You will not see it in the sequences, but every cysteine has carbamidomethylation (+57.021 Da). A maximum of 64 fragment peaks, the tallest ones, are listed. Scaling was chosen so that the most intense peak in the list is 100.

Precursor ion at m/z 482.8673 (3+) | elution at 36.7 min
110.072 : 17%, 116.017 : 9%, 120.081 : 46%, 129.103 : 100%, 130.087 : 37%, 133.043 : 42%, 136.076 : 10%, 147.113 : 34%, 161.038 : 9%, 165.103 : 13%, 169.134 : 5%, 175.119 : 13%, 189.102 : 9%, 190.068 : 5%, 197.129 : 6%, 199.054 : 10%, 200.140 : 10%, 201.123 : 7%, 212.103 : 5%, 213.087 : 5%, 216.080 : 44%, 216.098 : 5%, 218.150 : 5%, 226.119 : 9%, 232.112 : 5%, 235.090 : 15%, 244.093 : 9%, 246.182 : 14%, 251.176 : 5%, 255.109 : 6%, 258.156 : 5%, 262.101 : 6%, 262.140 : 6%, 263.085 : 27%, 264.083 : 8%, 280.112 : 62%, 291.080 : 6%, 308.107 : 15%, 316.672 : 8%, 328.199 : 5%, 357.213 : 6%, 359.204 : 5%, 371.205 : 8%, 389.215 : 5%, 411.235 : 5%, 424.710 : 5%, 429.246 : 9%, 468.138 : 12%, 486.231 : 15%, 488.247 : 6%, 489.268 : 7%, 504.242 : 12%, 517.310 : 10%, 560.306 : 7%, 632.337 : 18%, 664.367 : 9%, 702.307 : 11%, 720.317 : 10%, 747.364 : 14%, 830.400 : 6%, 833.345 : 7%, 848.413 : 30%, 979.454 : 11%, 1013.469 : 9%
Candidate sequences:
* CFCMTDDRVDK - very high, 99%
Mods: only the fixed ones; Calculated monoisotopic mass: 1445.5738 Da; Share of listed intensity explained: 54%; Cleavages seen: 8 of 10; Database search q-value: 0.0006; Neutral mass: 1445.580 Da
Fragment ions: 120.08 = immonium F, 129.10 = y_1-H2O, 130.09 = y_1-NH3, 133.04 = a_1, 147.11 = y_1, 262.14 = y_2, 280.11 = a_2, 308.11 = b_2, 316.67 = y_5 2+, 371.21 = internal-DRV, 424.71 = y_7 2+, 468.14 = b_3, 486.23 = internal-DDRV, 517.31 = y_4, 632.34 = y_5, 747.36 = y_6, 830.40 = y_7-H2O, 848.41 = y_7, 979.45 = y_8

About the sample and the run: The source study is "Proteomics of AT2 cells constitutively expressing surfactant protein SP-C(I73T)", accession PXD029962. Species: Mus musculus. Recorded for this sample: strain: C57BL/6J; material: isolated lung alveolar type 2 cells; genotype: Sftpc I73T knock-in (I73T/CreERT). Digest: trypsin. Instrument: Q Exactive HF (fragmentation by HCD).